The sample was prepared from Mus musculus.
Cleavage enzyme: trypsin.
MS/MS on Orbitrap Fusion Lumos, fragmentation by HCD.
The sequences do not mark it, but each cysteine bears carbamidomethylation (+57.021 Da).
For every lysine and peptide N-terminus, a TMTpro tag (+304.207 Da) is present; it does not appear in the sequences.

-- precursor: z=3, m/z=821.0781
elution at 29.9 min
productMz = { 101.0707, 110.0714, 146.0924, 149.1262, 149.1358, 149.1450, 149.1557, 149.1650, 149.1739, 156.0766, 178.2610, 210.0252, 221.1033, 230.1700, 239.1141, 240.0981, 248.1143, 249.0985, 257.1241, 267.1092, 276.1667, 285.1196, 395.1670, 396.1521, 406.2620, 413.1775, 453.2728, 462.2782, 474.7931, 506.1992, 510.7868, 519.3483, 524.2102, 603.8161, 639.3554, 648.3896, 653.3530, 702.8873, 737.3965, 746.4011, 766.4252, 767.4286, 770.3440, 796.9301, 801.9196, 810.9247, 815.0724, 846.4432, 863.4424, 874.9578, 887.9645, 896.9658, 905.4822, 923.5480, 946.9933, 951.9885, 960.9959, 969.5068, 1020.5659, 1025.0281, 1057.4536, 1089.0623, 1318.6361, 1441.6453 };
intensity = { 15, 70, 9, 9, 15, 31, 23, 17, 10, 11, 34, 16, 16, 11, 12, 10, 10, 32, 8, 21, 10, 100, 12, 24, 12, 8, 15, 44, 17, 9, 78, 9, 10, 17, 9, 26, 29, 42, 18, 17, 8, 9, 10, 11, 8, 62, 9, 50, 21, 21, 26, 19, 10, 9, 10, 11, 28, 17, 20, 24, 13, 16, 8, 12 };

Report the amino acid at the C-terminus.
E = glutamate.

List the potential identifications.
TIETRDGEVVSEATQQQHE (high)

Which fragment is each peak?
  285.12 y2
  413.18 y3
  770.34 y6
  1057.45 y9
  1441.65 y13
  406.26 b1
  519.35 b2
  648.39 b3
  453.27 b5++
  1020.57 b6
  510.79 b6++
  603.82 b8++
  653.35 b9++
  702.89 b10++
  746.40 b11++
  810.92 b12++
  846.44 b13++
  896.97 b14++
  961.00 b15++
  1025.03 b16++
  1089.06 b17++
  267.11 y2-H2O
  395.17 y3-H2O
  396.15 y3-NH3
  524.21 y4-NH3
  737.40 b11-H2O++
  801.92 b12-H2O++
  887.96 b14-H2O++
  951.99 b15-H2O++
  815.07 precursor-H2O+++
  257.12 QQ internal
  101.07 imm(Q)
  110.07 imm(H)

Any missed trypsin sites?
Cleavage was missed after R5, for a total of 1.

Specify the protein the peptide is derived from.
Desmin (Des, P31001), residues 449 to 467.

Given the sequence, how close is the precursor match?
Against the calculated m/z of 821.0757, the error is +2.9 ppm.

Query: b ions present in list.
b1, b2, b3, b5, b6, b8, b9, b10, b11, b12, b13, b14, b15, b16 and b17.